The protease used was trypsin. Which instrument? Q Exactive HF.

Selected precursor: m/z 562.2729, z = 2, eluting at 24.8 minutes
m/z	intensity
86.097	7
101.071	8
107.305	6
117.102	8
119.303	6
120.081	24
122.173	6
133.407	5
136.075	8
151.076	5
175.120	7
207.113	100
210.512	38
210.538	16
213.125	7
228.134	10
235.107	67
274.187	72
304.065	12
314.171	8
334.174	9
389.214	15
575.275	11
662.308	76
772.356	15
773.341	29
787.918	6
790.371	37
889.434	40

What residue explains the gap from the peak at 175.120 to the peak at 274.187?
Difference 99.067, in line with valine (V) (residue mass 99.068).

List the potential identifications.
SFVQSADDVR, 0.99

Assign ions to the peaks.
{"y1": 175.120, "y2": 274.187, "y3": 389.214, "y5": 575.275, "y6": 662.308, "y7": 790.371, "y8": 889.434, "b2": 235.107, "b3": 334.174, "y7-H2O": 772.356, "y7-NH3": 773.341, "a2": 207.113, "int. VQ": 228.134, "immonium Q": 101.071, "immonium F": 120.081}

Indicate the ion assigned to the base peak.
The signal at m/z 207.113 corresponds to a2, namely the first 2 residues (SF), charge 1+, minus CO.

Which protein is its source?
Pyruvate kinase (PYKI, A0A125YPV4), residues 248 to 257.

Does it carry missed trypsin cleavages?
No, none.